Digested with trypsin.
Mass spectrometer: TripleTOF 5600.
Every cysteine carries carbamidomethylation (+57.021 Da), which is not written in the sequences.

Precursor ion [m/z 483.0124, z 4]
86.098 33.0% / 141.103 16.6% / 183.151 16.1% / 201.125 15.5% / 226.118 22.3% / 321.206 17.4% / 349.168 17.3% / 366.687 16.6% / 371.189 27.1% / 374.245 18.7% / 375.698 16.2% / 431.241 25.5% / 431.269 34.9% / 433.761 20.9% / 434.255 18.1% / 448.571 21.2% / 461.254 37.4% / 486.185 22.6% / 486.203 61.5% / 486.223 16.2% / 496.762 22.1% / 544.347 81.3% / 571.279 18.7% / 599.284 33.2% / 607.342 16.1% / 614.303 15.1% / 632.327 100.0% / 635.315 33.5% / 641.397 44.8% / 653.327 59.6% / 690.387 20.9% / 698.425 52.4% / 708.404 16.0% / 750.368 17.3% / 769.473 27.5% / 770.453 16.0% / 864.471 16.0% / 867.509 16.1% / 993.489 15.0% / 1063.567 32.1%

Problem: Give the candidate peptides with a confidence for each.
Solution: LTHVDSPLEAPAGPLGQVK (99%)

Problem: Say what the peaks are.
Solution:
mz,ion
86.098,Imm-L/I
321.206,y(6)^2
366.687,b(7)-18^2
374.245,y(3)
375.698,b(7)^2
431.269,y(4)
433.761,y(9)^2
496.762,b(9)^2
544.347,y(5)
635.315,b(6)-18
641.397,y(6)
653.327,b(6)
698.425,y(7)
750.368,b(7)
769.473,y(8)
1063.567,b(10)